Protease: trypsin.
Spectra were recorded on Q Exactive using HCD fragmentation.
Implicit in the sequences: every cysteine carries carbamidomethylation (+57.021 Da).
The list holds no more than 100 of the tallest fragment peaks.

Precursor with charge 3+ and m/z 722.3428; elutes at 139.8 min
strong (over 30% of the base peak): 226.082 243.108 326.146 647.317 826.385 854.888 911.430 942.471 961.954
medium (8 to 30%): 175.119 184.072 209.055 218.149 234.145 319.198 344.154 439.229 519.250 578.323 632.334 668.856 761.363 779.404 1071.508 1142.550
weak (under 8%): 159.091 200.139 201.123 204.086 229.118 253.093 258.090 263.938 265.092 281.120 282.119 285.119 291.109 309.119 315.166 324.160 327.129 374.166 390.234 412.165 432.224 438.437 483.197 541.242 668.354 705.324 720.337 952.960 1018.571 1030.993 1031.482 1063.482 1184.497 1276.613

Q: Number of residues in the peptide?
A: The peptide is 19 residues long.

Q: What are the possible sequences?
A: NQTIGPDRVEYMNPCATAK (confidence 99%)

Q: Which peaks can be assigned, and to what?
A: 200.139 is y2-H2O, 201.123 is y2-NH3, 218.149 is y2, 226.082 is b2-NH3, 229.118 is VE internal, 243.108 is b2, 258.090 is PC internal, 319.198 is y3, 324.160 is y6++, 326.146 is b3-H2O, 327.129 is b3-NH3, 344.154 is b3, 390.234 is y4, 439.229 is b4-H2O, 647.317 is y6, 720.337 is y12++, 761.363 is y7, 826.385 is y14++, 854.888 is y15++, 911.430 is y16++, 952.960 is y17-H2O++, 961.954 is y17++, 1184.497 is y10

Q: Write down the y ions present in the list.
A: y2, y3, y4, y6, y7, y10, y12, y14, y15, y16 and y17.

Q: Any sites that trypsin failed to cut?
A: The sequence shows 1: after R8.

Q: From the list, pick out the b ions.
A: b2 and b3.

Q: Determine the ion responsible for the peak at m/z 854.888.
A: m/z 854.888 is due to y15++, that is, the last 15 residues (GPDRVEYMNPCATAK), charge 2+.